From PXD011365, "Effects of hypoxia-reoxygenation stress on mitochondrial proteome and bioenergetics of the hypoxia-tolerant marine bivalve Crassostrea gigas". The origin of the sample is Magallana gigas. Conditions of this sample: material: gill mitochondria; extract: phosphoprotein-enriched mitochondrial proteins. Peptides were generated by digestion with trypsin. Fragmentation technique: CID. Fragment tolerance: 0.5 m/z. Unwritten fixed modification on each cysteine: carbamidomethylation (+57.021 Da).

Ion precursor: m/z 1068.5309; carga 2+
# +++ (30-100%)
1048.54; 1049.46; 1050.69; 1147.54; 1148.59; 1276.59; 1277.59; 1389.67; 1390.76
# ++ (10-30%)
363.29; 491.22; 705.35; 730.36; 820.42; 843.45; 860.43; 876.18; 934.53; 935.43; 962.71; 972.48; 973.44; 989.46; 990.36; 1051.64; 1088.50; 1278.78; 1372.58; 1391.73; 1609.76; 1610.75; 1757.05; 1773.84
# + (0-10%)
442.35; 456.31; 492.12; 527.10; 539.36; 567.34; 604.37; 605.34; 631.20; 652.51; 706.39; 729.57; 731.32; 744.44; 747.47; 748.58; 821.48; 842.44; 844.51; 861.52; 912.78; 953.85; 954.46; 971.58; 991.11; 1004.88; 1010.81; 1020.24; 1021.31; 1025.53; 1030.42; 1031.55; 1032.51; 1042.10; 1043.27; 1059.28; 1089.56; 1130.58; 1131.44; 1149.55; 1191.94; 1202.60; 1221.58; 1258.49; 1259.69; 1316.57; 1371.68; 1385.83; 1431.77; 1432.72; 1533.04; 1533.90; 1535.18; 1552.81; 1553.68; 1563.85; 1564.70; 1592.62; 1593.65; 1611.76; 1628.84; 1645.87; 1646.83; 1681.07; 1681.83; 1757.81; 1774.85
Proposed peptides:
#1 LVNEAGYLEVNNDTLQSTR - 0.99
Modifications: none
Molecular formula: C90H146N26O34
Precursor error: -1.0 ppm
Explained intensity: 75%
Bond coverage: 14 of 18
Measured neutral mass: 2135.047 Da
Stretches of unproven order: L1-V2, N3-E4, S17-R19
Explained peaks:
y9: 1048.54
y11: 1276.59
y10: 1147.54
y12 M+1: 1390.76
y11 M+1: 1277.59
y12: 1389.67
y9 M+1: 1049.46
y10 M+1: 1148.59
b9-NH3: 972.48
b9: 989.46
b7-NH3: 730.36
b8-NH3: 843.45
y8: 934.53
b10: 1088.50
y14 M+1: 1610.75
y6: 705.35
y14: 1609.76
b16: 1773.84
y4: 491.22
b8: 860.43
y3: 363.29
y7: 820.42
b9 M+1: 990.36
y12-NH3: 1372.58
y17^2: 962.71
y8 M+1: 935.43
b9-NH3 M+1: 973.44
b15: 1645.87
y13: 1552.81
y5: 604.37
b16 M+1: 1774.85
b10 M+1: 1089.56
b7: 747.47
b15 M+1: 1646.83
b8 M+1: 861.52
b7-NH3 M+1: 731.32
y9-H2O: 1030.42
y11-H2O: 1258.49
y13 M+1: 1553.68
b8-H2O: 842.44
y10-NH3: 1130.58
b11: 1202.60
y11-H2O M+1: 1259.69
b13 M+1: 1432.72
y7 M+1: 821.48
y6 M+1: 706.39
y10-NH3 M+1: 1131.44
b8-NH3 M+1: 844.51
b13: 1431.77
b9-H2O: 971.58
y4 M+1: 492.12
b15-NH3: 1628.84
b6-NH3: 567.34
b7 M+1: 748.58
y12-H2O: 1371.68
b4: 456.31
b12: 1316.57